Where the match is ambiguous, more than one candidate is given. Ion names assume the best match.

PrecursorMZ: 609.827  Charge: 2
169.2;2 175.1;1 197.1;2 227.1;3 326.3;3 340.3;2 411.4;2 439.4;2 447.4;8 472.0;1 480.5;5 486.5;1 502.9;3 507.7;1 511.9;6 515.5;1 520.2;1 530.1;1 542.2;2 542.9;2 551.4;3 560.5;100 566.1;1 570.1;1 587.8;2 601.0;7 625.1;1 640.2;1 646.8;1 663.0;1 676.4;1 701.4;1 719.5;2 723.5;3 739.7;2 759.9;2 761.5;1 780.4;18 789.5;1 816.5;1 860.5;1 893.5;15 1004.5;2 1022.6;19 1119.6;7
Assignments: 175.1 = y1+, 480.5 = y4+, 723.5 = y6+, 780.4 = y7+, 893.5 = y8+, 447.4 = y8++, 1022.6 = y9+, 511.9 = y9++, 1119.6 = y10+, 560.5 = y10++, 326.3 = b3+, 439.4 = b4+, 502.9 = y9-H2O++, 551.4 = y10-H2O++, 411.4 = a4+, 601.0 = prec-H2O++
Rank 1: VPELGDKFASR 99%
Modifications: none; Chemical formula: C54H87N15O17; Cleavages seen: 7 of 10; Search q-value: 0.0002; Precursor neutral mass: 1217.639 Da; Residues whose order the peaks leave open: D6-K7, F8-S10

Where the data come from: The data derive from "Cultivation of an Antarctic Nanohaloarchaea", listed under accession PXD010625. Recorded for this sample: run type: fraction series; organism: Candidatus Nanohaloarchaeum antarcticus with Halorubrum lacusprofundi (enrichment co-culture); material: cells (whole cell protein extract); extract: SDS-PAGE gel slice, in-gel trypsin digest; fraction: gel slice 52-95 kDa. Enzyme: trypsin. Instrument = Orbitrap Fusion Lumos. Fragment masses are of low resolution, good to about 0.5 m/z.